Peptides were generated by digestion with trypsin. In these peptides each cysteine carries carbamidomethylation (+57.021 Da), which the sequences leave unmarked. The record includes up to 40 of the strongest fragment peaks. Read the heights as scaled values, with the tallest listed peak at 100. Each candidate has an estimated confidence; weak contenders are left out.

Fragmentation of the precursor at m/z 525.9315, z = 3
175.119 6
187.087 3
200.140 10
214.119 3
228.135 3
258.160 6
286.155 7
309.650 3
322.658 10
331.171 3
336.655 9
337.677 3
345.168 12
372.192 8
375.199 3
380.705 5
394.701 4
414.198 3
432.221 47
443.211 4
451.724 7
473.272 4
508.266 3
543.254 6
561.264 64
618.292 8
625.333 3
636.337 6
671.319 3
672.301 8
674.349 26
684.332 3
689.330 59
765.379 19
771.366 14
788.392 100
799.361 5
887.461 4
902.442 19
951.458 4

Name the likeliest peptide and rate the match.
M(+15.99)KDLNAVNIEGAER 0.99

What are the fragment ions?
175.119 = y1+ | 200.140 = int. LN-CO | 214.119 = int. VN | 228.135 = int. LN | 309.650 = b5++ | 336.655 = b6-NH3++ | 337.677 = y6++ | 345.168 = b6++ | 375.199 = y3+ | 394.701 = b7++ | 414.198 = int. DLNA | 432.221 = y4+ | 443.211 = b8-NH3++ | 451.724 = b8++ | 508.266 = b9++ | 543.254 = y5-H2O+ | 561.264 = y5+ | 618.292 = b5+ | 625.333 = b6-CH4SO+ | 671.319 = b6-H2O+ | 672.301 = b6-NH3+ | 674.349 = y6+ | 689.330 = b6+ | 771.366 = b7-NH3+ | 788.392 = b7+ | 887.461 = y8+ | 902.442 = b8+

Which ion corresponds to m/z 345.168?
The identity of the m/z 345.168 peak is b6++: the first 6 residues (MKDLNA), charge 2+.

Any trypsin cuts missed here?
Total missed: 1 (after K2).

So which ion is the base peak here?
The peak at m/z 788.392 is the ion b7+, which here means the first 7 residues (MKDLNAV), charge 1+.